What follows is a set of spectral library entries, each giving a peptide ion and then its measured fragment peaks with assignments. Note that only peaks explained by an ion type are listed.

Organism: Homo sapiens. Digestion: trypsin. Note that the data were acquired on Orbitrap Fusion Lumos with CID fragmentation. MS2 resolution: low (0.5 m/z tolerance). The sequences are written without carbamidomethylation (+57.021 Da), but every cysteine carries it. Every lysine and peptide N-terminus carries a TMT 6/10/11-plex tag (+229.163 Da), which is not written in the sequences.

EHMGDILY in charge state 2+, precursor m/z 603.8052
295.2 = 5 "y2" | 400.2 = 30 "b5(2+)" | 456.7 = 100 "b6(2+)" | 496.3 = 5 "b2" | 513.3 = 80 "b7(2+)" | 562.3 = 3 "y5-H2O" |
594.8 = 5 "precursor-H2O(2+)" | 627.4 = 3 "b3" | 799.5 = 7 "b5" | 912.6 = 19 "b6" | 1025.6 = 2 "b7"
Confidence in the match: 0.99

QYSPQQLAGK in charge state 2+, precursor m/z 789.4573
330.3 = 12 "a1" | 358.2 = 41 "b1" | 376.2 = 12 "y1" | 433.3 = 35 "y2" | 493.3 = 13 "a2" | 504.4 = 36 "y3" |
521.3 = 37 "b2" | 580.4 = 13 "a3" | 590.5 = 4 "b3-H2O" | 608.4 = 65 "b3" | 617.4 = 30 "y4" | 745.5 = 23 "y5" |
746.5 = 9 "y5 iso1" | 780.8 = 69 "precursor-H2O(2+)" | 833.5 = 22 "b5" | 933.6 = 4 "a6" | 944.6 = 5 "b6-NH3" | 961.6 = 26 "b6" |
970.7 = 100 "y7" | 971.6 = 6 "y7 iso1" | 1057.7 = 55 "y8" | 1074.6 = 35 "b7" | 1145.7 = 30 "b8" | 1202.7 = 14 "b9" |
1220.8 = 63 "y9" | 1221.6 = 6 "y9 iso1"
Confidence in the match: 0.99